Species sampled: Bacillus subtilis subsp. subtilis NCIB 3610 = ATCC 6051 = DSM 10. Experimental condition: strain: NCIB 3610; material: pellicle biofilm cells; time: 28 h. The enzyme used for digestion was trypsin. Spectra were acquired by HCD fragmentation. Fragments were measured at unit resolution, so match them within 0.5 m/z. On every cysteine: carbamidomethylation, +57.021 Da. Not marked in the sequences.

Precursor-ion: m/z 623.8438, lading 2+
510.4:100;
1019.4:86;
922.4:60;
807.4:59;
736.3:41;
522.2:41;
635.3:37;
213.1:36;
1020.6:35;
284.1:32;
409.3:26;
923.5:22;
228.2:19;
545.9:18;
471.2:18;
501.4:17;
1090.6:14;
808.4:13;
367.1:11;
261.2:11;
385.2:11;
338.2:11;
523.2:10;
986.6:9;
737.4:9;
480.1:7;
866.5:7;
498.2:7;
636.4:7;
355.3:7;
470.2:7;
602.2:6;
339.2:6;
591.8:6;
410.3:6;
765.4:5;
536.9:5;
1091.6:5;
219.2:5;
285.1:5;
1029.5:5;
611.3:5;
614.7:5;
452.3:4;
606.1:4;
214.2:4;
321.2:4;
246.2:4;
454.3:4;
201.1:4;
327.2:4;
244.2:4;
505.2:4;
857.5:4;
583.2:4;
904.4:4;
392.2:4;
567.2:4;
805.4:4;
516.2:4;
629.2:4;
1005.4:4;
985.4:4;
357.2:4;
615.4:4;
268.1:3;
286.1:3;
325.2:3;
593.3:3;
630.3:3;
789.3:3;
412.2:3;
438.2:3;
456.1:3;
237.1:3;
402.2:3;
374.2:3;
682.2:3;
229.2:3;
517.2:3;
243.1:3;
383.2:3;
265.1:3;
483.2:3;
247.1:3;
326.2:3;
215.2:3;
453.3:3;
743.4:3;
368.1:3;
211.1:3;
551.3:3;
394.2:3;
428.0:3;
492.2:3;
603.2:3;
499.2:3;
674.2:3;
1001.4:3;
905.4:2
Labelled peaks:
228.2,b3
325.2,b4
338.2,y2
409.3,y3
410.3,y3 isotope
412.2,a5
501.4,y9-H2O++
505.2,y4-NH3
510.4,y9++
522.2,y4
523.2,y4 isotope
545.9,y10++
635.3,y5
636.4,y5 isotope
736.3,y6
737.4,y6 isotope
789.3,y7-H2O
807.4,y7
808.4,y7 isotope
904.4,y8-H2O
922.4,y8
923.5,y8 isotope
1001.4,y9-H2O
1019.4,y9
1020.6,y9 isotope
1090.6,y10
1091.6,y10 isotope
Top candidate: GVAPDATLLAYR, 99%
Chemical formula: C56H91N15O17; Explained intensity: 63%; Bonds covered: 9 of 11; Precursor neutral mass: 1245.673 Da